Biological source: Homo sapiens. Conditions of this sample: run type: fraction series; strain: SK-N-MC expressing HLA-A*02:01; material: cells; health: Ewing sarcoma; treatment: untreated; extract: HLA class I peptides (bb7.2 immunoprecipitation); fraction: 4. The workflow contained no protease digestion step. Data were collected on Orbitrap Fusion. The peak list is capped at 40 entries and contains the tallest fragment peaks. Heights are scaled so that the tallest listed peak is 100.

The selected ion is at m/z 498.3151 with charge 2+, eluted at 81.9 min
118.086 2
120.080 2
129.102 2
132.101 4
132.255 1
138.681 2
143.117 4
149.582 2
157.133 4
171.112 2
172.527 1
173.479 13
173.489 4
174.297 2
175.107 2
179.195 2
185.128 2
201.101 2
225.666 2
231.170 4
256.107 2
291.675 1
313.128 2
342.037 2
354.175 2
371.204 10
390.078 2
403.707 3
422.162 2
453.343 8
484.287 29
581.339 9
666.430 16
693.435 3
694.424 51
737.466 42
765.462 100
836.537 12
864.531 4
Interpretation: RVDLPLAVL (99%)
PTMs: none
Calculated monoisotopic mass: 994.6175 Da
Intensity explained: 82%
Cleavages seen: 6 of 8
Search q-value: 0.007
Protein: dCTP pyrophosphatase 1 (DCTPP1, Q9H773)
Protein positions: 111-119
Observed mass: 994.616 Da
Order not fixed by the main ion series: R1-D3
Peak identities: y(1) (132.101); int. AV-CO (143.117); int. LA-CO (157.133); int. AV (171.112); int. LA (185.128); y(2) (231.170); b(3)-NH3 (354.175); b(3) (371.204); b(4) (484.287); b(5) (581.339); a(6) (666.430); b(6) (694.424); a(7) (737.466); b(7) (765.462); a(8) (836.537); b(8) (864.531)